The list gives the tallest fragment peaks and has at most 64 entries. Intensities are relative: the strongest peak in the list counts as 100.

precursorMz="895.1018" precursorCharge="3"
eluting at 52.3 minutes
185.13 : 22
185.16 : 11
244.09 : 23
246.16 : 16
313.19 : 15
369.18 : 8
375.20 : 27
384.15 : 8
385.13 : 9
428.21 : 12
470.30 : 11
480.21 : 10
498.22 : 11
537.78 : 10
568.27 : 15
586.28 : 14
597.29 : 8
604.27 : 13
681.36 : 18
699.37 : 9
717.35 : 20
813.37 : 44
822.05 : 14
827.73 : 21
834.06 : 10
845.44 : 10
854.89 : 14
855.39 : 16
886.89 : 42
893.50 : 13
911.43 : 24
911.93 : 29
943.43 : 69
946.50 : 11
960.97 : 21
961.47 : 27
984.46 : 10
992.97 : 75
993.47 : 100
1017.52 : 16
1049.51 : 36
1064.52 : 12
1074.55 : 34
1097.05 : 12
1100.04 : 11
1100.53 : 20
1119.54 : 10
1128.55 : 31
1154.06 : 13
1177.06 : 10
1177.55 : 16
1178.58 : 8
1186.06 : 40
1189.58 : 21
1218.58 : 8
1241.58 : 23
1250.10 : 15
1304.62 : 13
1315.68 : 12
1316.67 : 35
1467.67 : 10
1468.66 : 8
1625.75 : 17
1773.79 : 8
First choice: AIQDGTIVLM[Oxidation]GTYDDGATKLNDEAR 99%
Modifications: oxidation on M10 | Calculated mass: 2682.2807 Da | Intensity explained: 80% | Cleavages seen: 19 of 24 | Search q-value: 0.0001 | Species: Homo sapiens | Observed mass: 2682.284 Da | Residues whose order the peaks leave open: A1-I2, G11-T12, G16-A17, N21-D22, A24-R25
Matched peaks:
- y2, 246.16
- y3, 375.20
- y5, 604.27
- y6, 717.35
- y7, 845.44
- y8, 946.50
- y10, 1074.55
- y10^2, 537.78
- y11, 1189.58
- y12, 1304.62
- y13, 1467.67
- y15, 1625.75
- y15^2, 813.37
- y16^2, 886.89
- y17^2, 943.43
- y18^2, 992.97
- y19^2, 1049.51
- y20^2, 1100.04
- y21^2, 1128.55
- y22^2, 1186.06
- y23^2, 1250.10
- b2, 185.13
- b3, 313.19
- b4, 428.21
- b6, 586.28
- b7, 699.37
- y16-CH4SO^2, 854.89
- y17-CH4SO^2, 911.43
- y18-CH4SO^2, 960.97
- y18-NH3^2, 984.46
- y19-CH4SO^2, 1017.52
- y21-H2O^2, 1119.54
- y22-CH4SO^2, 1154.06
- y22-H2O^2, 1177.06
- y22-NH3^2, 1177.55
- y23-NH3^2, 1241.58
- b6-H2O, 568.27
- b7-H2O, 681.36
- int QD, 244.09
- y16-CH4SO^2 M+1, 855.39
- y17-CH4SO^2 M+1, 911.93
- y18-CH4SO^2 M+1, 961.47
- y18^2 M+1, 993.47

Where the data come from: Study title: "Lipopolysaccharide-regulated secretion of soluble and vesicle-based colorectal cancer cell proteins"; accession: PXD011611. In terms of species, the sample is from Homo sapiens. Conditioned medium collected after 18 h ± LPS, concentrated, ultracentrifuged into EV pellet and soluble fraction; SDS-PAGE, lanes cut in 3 slices, in-gel trypsin digestion; nanoLC C18 60 min gradient, Q Exactive top-10 HCD DDA. The sample: health: colorectal cancer. Protein digestion was performed with trypsin. MS2 spectra: HCD, acquired on Q Exactive.